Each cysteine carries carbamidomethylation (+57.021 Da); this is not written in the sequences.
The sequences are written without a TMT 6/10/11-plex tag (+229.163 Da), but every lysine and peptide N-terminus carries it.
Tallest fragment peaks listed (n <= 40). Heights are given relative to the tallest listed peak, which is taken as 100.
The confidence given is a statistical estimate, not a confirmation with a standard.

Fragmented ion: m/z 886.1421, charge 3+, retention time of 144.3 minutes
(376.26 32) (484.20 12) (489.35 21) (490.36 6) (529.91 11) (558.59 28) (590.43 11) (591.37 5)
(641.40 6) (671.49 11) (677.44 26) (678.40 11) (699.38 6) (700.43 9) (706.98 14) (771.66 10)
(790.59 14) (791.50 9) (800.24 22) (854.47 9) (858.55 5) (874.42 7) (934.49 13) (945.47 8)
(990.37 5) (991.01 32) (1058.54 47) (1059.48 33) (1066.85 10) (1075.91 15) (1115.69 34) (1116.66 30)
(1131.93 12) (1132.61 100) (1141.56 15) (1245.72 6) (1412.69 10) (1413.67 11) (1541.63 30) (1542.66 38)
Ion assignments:
376.26 y1
489.35 y2
590.43 y3
677.44 y4
790.59 y5
1115.69 y8
558.59 y8^2+
800.24 y13^2+
945.47 b7
1058.54 b8
529.91 b8^2+
671.49 b11^2+
1412.69 b12
706.98 b12^2+
1541.63 b13
771.66 b13^2+
990.37 b17^2+
699.38 b4-H2O
700.43 b4-NH3
490.36 y2 13C
591.37 y3 13C
678.40 y4 13C
791.50 y5 13C
1059.48 b8 13C
1116.66 y8 13C
1413.67 b12 13C
Rank 1: QTEEGGNLPDAAEPDIISTIK
Reliability: probable
Elemental formula: C109[13C]8H192N26[15N]2O41
Calculated monoisotopic mass: 2655.4009 Da
Precursor mass error: +1.3 ppm
Source protein: Transient receptor potential cation channel subfamily M member 7 (TRPM7, Q96QT4)
Neutral mass: 2655.404 Da
Residues whose order the peaks leave open: Q1-N7, P9-A11, P14-I16

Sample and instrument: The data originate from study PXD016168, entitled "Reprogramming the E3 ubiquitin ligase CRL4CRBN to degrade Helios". The biological material was derived from Homo sapiens. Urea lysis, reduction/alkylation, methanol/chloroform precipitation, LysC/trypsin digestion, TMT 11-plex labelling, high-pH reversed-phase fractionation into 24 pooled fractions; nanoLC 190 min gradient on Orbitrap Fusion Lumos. Recorded for this sample: run type: fraction series; strain: Jurkat; material: cells; health: T-cell acute lymphoblastic leukemia cell line; time: 4 hours; tmt channels: vehicle (DMSO) x3, ALV1 1 µM, ALV2 1 µM; fraction: 1. Peptides were generated by digestion with trypsin. Instrument = Orbitrap Fusion Lumos; fragmentation = CID. Fragments were measured at unit resolution, so match them within 0.5 m/z.